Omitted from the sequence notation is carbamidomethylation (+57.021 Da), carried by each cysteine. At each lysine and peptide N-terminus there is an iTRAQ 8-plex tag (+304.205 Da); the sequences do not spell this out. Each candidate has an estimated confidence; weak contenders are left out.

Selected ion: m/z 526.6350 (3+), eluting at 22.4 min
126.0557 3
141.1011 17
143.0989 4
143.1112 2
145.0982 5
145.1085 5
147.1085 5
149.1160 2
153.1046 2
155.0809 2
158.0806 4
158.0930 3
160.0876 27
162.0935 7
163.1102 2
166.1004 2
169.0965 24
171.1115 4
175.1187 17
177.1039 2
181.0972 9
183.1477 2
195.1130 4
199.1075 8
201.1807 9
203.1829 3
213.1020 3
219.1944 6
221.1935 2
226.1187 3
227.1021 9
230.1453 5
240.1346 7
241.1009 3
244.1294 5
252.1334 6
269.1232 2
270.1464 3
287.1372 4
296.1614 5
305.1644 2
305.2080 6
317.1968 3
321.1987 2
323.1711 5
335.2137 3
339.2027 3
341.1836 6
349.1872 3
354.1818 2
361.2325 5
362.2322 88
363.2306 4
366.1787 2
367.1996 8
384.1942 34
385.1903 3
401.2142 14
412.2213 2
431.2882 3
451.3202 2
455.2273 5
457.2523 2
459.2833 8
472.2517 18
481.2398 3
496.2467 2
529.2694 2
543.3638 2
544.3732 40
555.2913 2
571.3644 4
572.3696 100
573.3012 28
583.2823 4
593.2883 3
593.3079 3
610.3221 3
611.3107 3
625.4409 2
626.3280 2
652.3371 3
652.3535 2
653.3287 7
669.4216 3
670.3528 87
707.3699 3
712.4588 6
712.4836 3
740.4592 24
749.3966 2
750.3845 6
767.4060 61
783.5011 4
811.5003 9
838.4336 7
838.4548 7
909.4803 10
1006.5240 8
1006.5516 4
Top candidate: GPLPAAPPTAPER
P(correct): 0.99
Modified residues: only the fixed ones
Formula: C64[13C]7H116N19[15N]O20
Error: -3.1 ppm
Intensity explained: 75%
Bond coverage: 11 of 12
Species: Mus musculus
Observed mass: 1576.883 Da
Annotated peaks:
- b3, 572.3696
- b1, 362.2322
- y6, 670.3528
- y7, 767.4060
- a3, 544.3732
- y3-NH3, 384.1942
- y5, 573.3012
- internal PA, 169.0965
- b5, 740.4592
- y4, 472.2517
- internal PA-CO, 141.1011
- y1, 175.1187
- y3, 401.2142
- y9, 909.4803
- b6, 811.5003
- internal PE, 227.1021
- internal PT-H2O, 181.0972
- internal PT, 199.1075
- internal APPT, 367.1996
- b2, 459.2833
- y10, 1006.5240
- y6-NH3, 653.3287
- y8, 838.4336
- internal PAA, 240.1346
- y7-NH3, 750.3845
- internal PTA-H2O, 252.1334
- y4-NH3, 455.2273
- internal PPT, 296.1614
- internal PT-CO, 171.1115
- internal PP, 195.1130
- a6, 783.5011
- y2-NH3, 287.1372
- y1-NH3, 158.0930
- y6-H2O, 652.3371
- internal PPTAPE, 593.2883
- b4, 669.4216
- internal PTA, 270.1464
- a2, 431.2882
- y5-H2O, 555.2913
- y7-H2O, 749.3966

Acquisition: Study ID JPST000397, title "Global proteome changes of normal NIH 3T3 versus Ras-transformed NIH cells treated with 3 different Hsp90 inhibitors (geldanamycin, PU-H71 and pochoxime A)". Organism: Mus musculus. Sample details: material: cultured fibroblast cells; time: 24 h treatment; medium: DMEM with 10% fetal bovine serum; mixed in run: normal NIH-3T3 and Ras-transformed NIH-3T3 cells treated with vehicle (DMSO), geldanamycin, PU-H71 or pochoxime A. The enzyme used for digestion was trypsin. The spectra were recorded on TripleTOF 5600.